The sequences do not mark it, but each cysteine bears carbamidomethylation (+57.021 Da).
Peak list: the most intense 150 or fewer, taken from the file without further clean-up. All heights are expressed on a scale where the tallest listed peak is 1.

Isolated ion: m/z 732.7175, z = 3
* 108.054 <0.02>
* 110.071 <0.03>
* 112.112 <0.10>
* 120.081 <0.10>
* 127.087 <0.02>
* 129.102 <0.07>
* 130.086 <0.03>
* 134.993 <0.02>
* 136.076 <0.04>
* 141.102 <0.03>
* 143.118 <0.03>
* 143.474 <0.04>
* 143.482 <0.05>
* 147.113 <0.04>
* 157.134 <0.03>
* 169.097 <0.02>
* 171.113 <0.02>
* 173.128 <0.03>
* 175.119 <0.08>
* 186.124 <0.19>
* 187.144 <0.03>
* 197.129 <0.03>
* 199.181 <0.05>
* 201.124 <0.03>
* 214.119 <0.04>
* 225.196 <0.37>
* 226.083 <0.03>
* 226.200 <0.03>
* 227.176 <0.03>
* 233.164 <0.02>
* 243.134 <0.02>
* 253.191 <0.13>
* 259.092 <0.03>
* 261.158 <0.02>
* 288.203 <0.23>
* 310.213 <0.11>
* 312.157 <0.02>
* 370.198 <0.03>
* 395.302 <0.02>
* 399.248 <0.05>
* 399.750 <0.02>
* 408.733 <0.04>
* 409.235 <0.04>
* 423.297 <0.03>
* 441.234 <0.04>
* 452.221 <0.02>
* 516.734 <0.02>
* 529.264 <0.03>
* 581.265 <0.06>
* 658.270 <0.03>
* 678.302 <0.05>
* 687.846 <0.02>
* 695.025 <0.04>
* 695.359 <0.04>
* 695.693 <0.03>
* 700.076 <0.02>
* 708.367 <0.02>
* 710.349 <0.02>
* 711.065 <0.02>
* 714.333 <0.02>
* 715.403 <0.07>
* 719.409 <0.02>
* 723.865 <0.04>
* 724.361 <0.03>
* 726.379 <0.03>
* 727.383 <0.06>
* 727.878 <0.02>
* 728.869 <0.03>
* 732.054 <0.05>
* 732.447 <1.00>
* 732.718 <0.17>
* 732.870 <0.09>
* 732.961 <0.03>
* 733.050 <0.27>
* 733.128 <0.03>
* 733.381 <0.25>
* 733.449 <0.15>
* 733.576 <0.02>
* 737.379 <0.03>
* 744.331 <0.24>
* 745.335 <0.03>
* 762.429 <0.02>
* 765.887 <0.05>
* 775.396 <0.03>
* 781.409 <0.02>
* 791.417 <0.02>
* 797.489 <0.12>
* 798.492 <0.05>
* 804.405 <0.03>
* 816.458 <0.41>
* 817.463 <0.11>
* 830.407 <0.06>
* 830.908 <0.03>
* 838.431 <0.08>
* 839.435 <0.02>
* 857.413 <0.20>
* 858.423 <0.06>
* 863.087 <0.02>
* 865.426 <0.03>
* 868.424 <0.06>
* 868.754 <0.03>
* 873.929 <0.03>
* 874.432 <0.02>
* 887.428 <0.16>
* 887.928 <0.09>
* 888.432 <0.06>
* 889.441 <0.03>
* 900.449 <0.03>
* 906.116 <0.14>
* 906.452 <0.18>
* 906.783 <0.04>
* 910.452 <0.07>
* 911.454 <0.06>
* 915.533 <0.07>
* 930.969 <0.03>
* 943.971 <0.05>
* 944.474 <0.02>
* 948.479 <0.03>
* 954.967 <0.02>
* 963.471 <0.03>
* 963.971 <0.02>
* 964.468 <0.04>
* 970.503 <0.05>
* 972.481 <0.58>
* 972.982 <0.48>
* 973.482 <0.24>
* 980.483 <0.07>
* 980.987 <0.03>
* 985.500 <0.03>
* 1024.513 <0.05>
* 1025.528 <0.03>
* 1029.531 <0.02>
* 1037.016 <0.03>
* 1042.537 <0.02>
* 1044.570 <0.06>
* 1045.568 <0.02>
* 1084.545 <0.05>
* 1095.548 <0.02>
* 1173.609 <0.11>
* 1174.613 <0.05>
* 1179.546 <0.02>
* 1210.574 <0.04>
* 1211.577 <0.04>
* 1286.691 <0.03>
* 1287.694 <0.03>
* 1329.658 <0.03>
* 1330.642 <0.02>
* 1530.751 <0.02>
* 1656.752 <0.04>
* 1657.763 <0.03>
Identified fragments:
* 175.119 = y(1) +R
* 288.203 = y(2) +L
* 719.409 = y(6)
* 816.458 = y(7) +P
* 408.733 = y(7) 2+
* 915.533 = y(8) +V
* 1044.570 = y(9) +E
* 1173.609 = y(10) +E
* 1286.691 = y(11) +I
* 708.367 = y(12) 2+ +E
* 1530.751 = y(13) +D
* 765.887 = y(13) 2+
* 830.407 = y(14) 2+ +E
* 887.428 = y(15) 2+ +N
* 943.971 = y(16) 2+ +L
* 972.481 = y(17) 2+ +G
* 253.191 = b(2) +(+26.02)-IL
* 310.213 = b(3) +G
* 423.297 = b(4) +L
* 781.409 = b(7) +NED
* 910.452 = b(8) +E
* 954.967 = b(17) 2+
* 963.471 = y(17)-H2O 2+
* 838.431 = b(15)-NH3 2+
* 112.112 = a(1)
* 225.196 = a(2)
* 395.302 = a(4)
* 732.718 = p 3+
* 143.118 = int(LG-CO)
* 171.113 = int(LG)
* 197.129 = int(VP)
* 243.134 = int(EI)
* 259.092 = int(EE)
* 529.264 = int(PSKTD)
* 226.200 = a(2) 13C
* 409.235 = y(7) 2+ 13C
* 733.050 = p 3+ 13C
* 733.381 = p 3+ 13C2
* 817.463 = y(7) 13C
* 830.908 = y(14) 2+ 13C
* 887.928 = y(15) 2+ 13C
* 888.432 = y(15) 2+ 13C2
* 911.454 = b(8) 13C
* 944.474 = y(16) 2+ 13C
* 963.971 = y(17)-H2O 2+ 13C
* 964.468 = y(17)-H2O 2+ 13C2
* 972.982 = y(17) 2+ 13C
* 973.482 = y(17) 2+ 13C2
* 1045.568 = y(9) 13C
* 1174.613 = y(10) 13C
* 1287.694 = y(11) 13C
Top candidate: (+26.02)-ILGLNEDEIEEVPSKTDLR
Confidence: 80%
Observed mass: 2195.131 Da

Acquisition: Organism(s): Caenorhabditis elegans. Conditions of this sample: treatment: BS3 cross-linking; dose: 0.5 mM BS3; extract: in-gel trypsin digest of cross-linked bands. Digestion protease: trypsin. What were the spectra measured on? Orbitrap Ascend.